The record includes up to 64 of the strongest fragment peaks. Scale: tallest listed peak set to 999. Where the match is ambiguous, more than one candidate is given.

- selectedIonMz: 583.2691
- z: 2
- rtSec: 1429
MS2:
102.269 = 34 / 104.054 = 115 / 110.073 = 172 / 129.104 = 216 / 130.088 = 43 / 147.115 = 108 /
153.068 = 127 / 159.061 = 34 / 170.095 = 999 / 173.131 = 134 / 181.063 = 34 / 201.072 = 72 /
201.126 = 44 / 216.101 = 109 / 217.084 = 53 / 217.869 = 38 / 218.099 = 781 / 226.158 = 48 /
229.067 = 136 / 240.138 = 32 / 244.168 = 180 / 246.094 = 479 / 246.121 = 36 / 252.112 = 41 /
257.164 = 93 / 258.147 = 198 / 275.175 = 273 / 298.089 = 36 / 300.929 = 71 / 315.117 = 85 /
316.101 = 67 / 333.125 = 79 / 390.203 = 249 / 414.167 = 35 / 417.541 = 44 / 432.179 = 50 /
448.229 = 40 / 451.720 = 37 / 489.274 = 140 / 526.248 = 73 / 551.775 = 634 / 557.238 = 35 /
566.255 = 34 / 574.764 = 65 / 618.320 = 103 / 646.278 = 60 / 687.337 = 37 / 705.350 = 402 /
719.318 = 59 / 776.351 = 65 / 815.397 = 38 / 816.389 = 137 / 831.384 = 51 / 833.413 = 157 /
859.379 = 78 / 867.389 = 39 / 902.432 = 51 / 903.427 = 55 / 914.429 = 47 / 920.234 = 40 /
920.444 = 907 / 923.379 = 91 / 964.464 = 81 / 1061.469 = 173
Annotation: 147.12 is y1 +K, 275.18 is y2 +Q, 390.20 is y3 +D, 489.27 is y4 +V, 618.32 is y5 +E, 705.35 is y6 +S, 833.41 is y7 +Q, 920.44 is y8 +S, 526.25 is y9(2+) +M, 246.09 is b2 +NM, 333.13 is b3 +S, 129.10 is y1-18, 130.09 is y1-17, 257.16 is y2-18, 258.15 is y2-17, 687.34 is y6-18, 815.40 is y7-18, 816.39 is y7-17, 902.43 is y8-18, 903.43 is y8-17, 451.72 is y8-18(2+), 229.07 is b2-17, 315.12 is b3-18, 316.10 is b3-17, 218.10 is a2, 216.10 is int(SQ), 217.08 is int(SE), 432.18 is int(SQSE), 104.05 is imm. M
Leading candidate: NMSQSEVDQK [0.99]
Precursor mass error: +13.3 ppm
Share of listed intensity explained: 58%
Bonds covered: 9 of 9
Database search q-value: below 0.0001
Precursor neutral mass: 1164.524 Da
Order not shown by the fragments: none

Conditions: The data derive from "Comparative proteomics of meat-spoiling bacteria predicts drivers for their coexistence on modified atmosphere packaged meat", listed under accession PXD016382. The sample: material: bacterial cells; medium: meat simulation medium; time: exponential growth phase. Protease: trypsin. Fragmentation by HCD; spectra measured on Q Exactive HF-X.